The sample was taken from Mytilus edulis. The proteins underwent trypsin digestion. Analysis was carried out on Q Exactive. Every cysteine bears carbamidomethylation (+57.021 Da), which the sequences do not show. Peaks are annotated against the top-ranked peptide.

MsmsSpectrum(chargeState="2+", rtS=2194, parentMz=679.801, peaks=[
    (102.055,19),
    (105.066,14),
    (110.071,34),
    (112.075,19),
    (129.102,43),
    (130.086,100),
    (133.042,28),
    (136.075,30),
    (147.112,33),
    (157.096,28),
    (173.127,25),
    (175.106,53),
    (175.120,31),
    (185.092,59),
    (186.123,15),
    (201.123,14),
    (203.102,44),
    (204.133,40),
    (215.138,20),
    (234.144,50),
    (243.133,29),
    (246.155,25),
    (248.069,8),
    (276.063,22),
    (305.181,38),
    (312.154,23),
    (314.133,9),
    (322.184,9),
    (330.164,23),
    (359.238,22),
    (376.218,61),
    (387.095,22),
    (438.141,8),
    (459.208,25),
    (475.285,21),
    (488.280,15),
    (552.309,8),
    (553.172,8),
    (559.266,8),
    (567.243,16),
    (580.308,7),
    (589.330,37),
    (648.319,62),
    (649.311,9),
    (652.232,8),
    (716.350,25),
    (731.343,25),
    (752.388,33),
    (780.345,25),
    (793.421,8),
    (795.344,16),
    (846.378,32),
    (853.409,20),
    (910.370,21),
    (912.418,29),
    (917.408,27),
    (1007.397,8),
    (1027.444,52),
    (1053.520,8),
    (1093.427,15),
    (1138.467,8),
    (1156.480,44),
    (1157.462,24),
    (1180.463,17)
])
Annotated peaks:
102.055  immonium E
129.102  y_1-H2O
130.086  y_1-NH3
133.042  immonium C(cam)
136.075  immonium Y
147.112  y_1
175.106  a_2
185.092  b_2-H2O
203.102  b_2
234.144  y_2
248.069  DC-CO internal
276.063  DC internal
305.181  y_3
314.133  b_3-H2O
376.218  y_4
438.141  CYN internal
475.285  y_5
553.172  DCYN internal
589.330  y_6
752.388  y_7
912.418  y_8
1027.444  y_9
1138.467  y_10-H2O
1156.480  y_10
Plausible peptides: {"TTEDCYNVAASK": "99%"}
Modifications: only the fixed ones | Formula: C55H87N15O23S | Share of listed intensity explained: 50% | Bonds covered: 10 of 11 | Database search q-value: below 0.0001 | Protein match: IolG (MEDL_61643, A0A8S3V0P9) | Protein's organism: Mytilus edulis | Order not fixed by the main ion series: none
Probably mixed in: LESIHNVTM[Oxidation]DGK (2+), giving y_2 204.133, b_2 243.133, b_3 330.164, y_5 567.243, b_5 580.308, b_7 793.421, y_8 917.408